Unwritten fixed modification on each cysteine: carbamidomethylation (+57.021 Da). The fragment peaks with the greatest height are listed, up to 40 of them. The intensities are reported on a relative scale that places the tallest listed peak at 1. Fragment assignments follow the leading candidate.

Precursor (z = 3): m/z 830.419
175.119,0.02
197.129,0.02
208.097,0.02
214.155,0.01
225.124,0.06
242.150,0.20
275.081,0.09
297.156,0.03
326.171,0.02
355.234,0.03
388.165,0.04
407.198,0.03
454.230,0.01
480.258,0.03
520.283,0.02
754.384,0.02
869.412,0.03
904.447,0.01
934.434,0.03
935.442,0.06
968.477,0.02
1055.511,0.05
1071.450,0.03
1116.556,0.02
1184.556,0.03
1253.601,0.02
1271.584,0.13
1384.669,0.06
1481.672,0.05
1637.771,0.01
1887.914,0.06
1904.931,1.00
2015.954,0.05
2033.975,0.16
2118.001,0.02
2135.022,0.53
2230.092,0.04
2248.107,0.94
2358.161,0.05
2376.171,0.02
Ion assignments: 175.119 is y1, 480.258 is y4, 1071.450 is y9, 1481.672 is y13, 1637.771 is y14, 904.447 is y16++, 1904.931 is y17, 2033.975 is y18, 2135.022 is y19, 2248.107 is y20, 2376.171 is y21, 242.150 is b2, 355.234 is b3, 1887.914 is y17-NH3, 2015.954 is y18-H2O, 2118.001 is y19-NH3, 2230.092 is y20-H2O, 2358.161 is y21-H2O, 225.124 is b2-NH3, 214.155 is a2
Call: LQLTEPGLRPALESSCQEFSAR, confident, 99%
Modified residues: only the fixed ones | Calculated mass: 2488.2380 Da | Matched intensity: 82% | Measured neutral mass: 2488.235 Da

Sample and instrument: Taxonomy: Enterobacter cloacae. Experimental condition: strain: ATCC 23355; material: cell lysate; extract: streptavidin enrichment of click-labelled proteins. Enzyme used for proteolysis: trypsin. The instrument used was Q Exactive Plus. Fragments with a clear isotope pattern were recalculated as singly charged ions.